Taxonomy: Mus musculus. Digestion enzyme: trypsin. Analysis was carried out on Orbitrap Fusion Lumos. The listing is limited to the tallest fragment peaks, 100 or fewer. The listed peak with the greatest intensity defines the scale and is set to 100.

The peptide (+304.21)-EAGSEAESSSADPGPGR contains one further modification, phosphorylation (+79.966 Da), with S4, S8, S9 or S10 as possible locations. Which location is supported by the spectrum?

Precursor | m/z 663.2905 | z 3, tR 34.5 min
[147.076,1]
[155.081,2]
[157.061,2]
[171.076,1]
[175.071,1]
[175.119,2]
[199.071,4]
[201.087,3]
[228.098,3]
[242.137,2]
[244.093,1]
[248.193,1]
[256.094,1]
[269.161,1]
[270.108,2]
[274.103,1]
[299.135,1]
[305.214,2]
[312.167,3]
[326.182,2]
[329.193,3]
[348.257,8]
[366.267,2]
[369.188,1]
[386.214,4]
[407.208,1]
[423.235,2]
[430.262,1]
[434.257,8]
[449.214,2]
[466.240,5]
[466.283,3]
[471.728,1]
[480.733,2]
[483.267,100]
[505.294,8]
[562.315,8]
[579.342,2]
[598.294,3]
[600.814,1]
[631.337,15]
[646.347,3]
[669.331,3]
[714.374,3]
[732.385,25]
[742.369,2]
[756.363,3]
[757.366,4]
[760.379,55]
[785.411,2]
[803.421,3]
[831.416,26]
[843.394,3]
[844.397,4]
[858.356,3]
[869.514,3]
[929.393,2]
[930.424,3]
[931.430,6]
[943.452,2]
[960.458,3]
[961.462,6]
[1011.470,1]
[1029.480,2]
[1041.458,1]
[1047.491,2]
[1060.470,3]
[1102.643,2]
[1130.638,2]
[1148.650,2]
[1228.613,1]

Modified at S4: (+304.21)-EAGS(+79.97)EAESSSADPGPGR. Checked against b5 at 858.356, b6 at 929.393 and y10 at 930.424: S4 fits, no fit for S8. The ions y9 at 843.394, b5 at 858.356 and y10 at 930.424 fit S4 and not S9. ion(s): y8 at 756.363, b5 at 858.356 and y10 at 930.424 | fits: S4 | does not fit: S10.

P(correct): 99%
Peak annotations:
ion	m/z
y5	483.267
b5-98	760.379
b6-98	831.416
b4-98	631.337
b3	562.315
b2	505.294
b1	434.257
y5-17	466.240
y4	386.214
y6	598.294
y10	930.424
y3	329.193
internal EA	201.087
y7	669.331
b5	858.356
y8	756.363
y3-17	312.167
y9	843.394
b7-98	960.458
y5^2	242.137
b8-98	1047.491
internal DPG	270.108
cleaved tag	305.214
b6	929.393
y1	175.119
internal PG	155.081
internal SS-18	157.061
y4-17	369.188
internal SAD-18	256.094
y11-18	1041.458
internal SAD	274.103
internal SS	175.071
internal SS-28	147.076